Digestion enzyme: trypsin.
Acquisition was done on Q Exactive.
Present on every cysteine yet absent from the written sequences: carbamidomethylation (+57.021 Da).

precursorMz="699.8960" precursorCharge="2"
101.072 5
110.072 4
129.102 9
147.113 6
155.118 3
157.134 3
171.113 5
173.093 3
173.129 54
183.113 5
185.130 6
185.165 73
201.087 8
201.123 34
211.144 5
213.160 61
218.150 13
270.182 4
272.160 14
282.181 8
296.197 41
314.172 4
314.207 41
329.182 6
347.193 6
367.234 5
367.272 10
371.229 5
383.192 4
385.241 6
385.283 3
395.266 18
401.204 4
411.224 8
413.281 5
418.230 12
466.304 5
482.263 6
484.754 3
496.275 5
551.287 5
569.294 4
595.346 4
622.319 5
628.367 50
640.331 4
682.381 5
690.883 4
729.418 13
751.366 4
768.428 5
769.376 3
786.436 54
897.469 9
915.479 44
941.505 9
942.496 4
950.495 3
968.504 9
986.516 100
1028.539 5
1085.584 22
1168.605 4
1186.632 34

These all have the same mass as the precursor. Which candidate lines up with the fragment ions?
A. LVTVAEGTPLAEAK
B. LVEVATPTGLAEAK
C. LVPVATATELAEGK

A, i.e. LVTVAEGTPLAEAK.

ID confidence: 99%
Fragment ions:
986.516 → y10
185.165 → a2
213.160 → b2
786.436 → y8
628.367 → y6
915.479 → y9
296.197 → b3-H2O
314.207 → b3
1186.632 → y12
201.123 → y2-NH3
1085.584 → y11
395.266 → b4-H2O
272.160 → internal TVA
729.418 → y7
218.150 → y2
418.230 → y4
897.469 → y9-H2O
968.504 → y10-H2O
129.102 → y1-H2O
282.181 → internal PLA
411.224 → internal PLAE
201.087 → internal AE
147.113 → y1
329.182 → y3-H2O
347.193 → y3
185.130 → internal LA
482.263 → internal PLAEA
171.113 → internal VA
466.304 → b5-H2O
371.229 → internal VTVA
768.428 → y8-H2O
211.144 → internal PL
413.281 → b4
314.172 → internal LAE
595.346 → b6-H2O
401.204 → y4-NH3
157.134 → internal LA-CO
385.283 → a4
173.093 → internal AE-CO
484.754 → y10-H2O++